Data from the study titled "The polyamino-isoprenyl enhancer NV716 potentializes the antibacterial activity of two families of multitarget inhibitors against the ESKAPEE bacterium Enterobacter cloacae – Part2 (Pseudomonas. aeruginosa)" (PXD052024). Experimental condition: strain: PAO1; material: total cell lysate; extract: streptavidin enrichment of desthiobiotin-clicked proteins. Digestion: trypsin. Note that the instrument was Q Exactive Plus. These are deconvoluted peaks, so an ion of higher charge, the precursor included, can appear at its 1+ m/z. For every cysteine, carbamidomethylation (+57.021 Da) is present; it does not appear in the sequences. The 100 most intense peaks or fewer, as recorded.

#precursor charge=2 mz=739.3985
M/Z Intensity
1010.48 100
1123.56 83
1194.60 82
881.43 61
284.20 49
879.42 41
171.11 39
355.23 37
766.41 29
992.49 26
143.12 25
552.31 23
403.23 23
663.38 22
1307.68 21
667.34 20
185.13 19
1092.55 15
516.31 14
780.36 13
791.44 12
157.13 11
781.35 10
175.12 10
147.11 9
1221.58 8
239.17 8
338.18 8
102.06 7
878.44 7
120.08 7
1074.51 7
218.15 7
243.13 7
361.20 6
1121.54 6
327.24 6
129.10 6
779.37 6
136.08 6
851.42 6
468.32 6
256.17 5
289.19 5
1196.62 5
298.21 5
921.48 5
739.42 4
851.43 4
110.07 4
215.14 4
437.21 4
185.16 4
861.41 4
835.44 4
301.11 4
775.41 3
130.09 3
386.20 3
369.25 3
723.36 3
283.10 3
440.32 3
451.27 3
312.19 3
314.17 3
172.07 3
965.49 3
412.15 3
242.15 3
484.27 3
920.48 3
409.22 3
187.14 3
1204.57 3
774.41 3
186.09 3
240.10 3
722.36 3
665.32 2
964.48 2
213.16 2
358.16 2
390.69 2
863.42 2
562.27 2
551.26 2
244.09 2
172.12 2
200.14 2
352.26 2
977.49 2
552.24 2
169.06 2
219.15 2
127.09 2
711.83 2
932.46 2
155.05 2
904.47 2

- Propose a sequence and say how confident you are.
    AVIALEDVDTIYR - 99%

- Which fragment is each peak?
  175.12 y1, 338.18 y2, 451.27 y3, 552.31 y4, 667.34 y5, 766.41 y6, 881.43 y7, 1010.48 y8, 1123.56 y9, 1194.60 y10, 1307.68 y11, 171.11 b2, 284.20 b3, 355.23 b4, 468.32 b5, 863.42 y7-18, 143.12 a2, 327.24 a4, 440.32 a5, 157.13 int(IA-28), 185.13 int(IA), 185.16 int(VI-28), 187.14 int(TI-28), 213.16 int(VI), 215.14 int(TI), 243.13 int(LE), 298.21 int(IAL), 314.17 int(ALE), 358.16 int(LED), 102.06 immonium E, 136.08 immonium Y, 172.12 b2 isotope

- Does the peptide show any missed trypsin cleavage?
  Missed cleavages: none.